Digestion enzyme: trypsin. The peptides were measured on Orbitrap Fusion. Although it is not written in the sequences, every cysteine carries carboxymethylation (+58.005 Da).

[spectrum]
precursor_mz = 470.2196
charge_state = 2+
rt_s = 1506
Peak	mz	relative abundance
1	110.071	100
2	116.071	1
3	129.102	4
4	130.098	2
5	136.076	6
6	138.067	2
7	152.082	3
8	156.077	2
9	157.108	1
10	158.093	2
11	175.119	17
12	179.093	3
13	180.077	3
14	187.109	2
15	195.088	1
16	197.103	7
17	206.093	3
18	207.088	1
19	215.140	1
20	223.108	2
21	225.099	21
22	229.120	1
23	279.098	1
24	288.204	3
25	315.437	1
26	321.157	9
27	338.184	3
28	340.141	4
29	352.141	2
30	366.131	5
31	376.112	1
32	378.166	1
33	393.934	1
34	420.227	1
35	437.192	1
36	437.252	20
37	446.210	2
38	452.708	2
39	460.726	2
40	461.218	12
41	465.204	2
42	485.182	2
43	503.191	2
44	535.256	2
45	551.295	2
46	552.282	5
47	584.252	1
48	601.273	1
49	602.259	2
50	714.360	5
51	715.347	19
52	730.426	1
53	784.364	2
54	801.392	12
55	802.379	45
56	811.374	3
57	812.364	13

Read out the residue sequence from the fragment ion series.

Taking the precursor at m/z 470.2196 with its charge of 2+, we get a neutral mass of 938.425 Da.

With water plus a proton (19.018) as the starting point, the y ladder from the C-terminus reads:
y1 175.119: +156.101 = R
y2 338.184: +163.065 = Y
y3 437.252: +99.068 = V
y4 552.282: +115.030 = perhaps D
y5 715.347: +163.065 = Y
y6 802.379: +87.032 = S
Delta (MH+ - last y): 137.05 = H

b ions, from the N-terminus, starting at a proton (1.007):
b2 225.099: +224.092 = maybe H + S; order not shown
b4 503.191: +278.092 = maybe D + Y, or F + M, or M + M(+15.99); order not shown
b5 602.259: +99.068 = V
MH+ less water exceeds the last b ion by 319.16, corresponding to maybe R + Y; order not shown

These singly charged ions give only part of the sequence: HSY(115.030 Da)VYR.

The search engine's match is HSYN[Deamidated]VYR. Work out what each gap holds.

115.030 = N[Deamidated] (calculated 115.027)
The peptide's calculated mass is 938.425 Da.

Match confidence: very strong
What each peak is: 110.071 H immonium; 136.076 Y immonium; 157.108 y1-H2O+; 158.093 y1-NH3+; 175.119 y1+; 197.103 a2+; 207.088 b2-H2O+; 225.099 b2+; 279.098 int YN[Deamidated]; 321.157 y2-NH3+; 338.184 y2+; 366.131 int SYN[Deamidated]; 378.166 int YN[Deamidated]V; 420.227 y3-NH3+; 437.252 y3+; 461.218 p-H2O++; 485.182 b4-H2O+; 503.191 b4+; 535.256 y4-NH3+; 552.282 y4+; 584.252 b5-H2O+; 602.259 b5+; 715.347 y5+; 784.364 y6-H2O+; 802.379 y6+